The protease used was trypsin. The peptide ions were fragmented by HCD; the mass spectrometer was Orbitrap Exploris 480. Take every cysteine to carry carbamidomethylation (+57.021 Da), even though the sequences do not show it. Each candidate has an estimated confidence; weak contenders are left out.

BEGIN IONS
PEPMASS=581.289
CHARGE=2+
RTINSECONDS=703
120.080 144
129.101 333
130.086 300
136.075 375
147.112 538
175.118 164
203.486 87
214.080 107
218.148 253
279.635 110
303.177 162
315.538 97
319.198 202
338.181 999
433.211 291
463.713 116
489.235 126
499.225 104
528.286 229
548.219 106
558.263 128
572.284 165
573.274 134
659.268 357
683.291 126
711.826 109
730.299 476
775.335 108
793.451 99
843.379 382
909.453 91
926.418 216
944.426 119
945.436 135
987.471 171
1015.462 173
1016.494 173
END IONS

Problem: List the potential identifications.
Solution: REEEDALTAK (prob. 99%)

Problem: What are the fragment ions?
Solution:
y1: 147.112
y2: 218.148
y3: 319.198
b6: 730.299
b7: 843.379
b8: 944.426
b9: 1015.462
y1-H2O: 129.101
y1-NH3: 130.086
b8-H2O: 926.418
b8-H2O^2: 463.713
b9-H2O^2: 499.225
a9: 987.471
parent-H2O^2: 572.284
b8 M+1: 945.436

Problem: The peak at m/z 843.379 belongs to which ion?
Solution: The annotation at m/z 843.379 is b7, which stands for the first 7 residues (REEEDAL), charge 1+.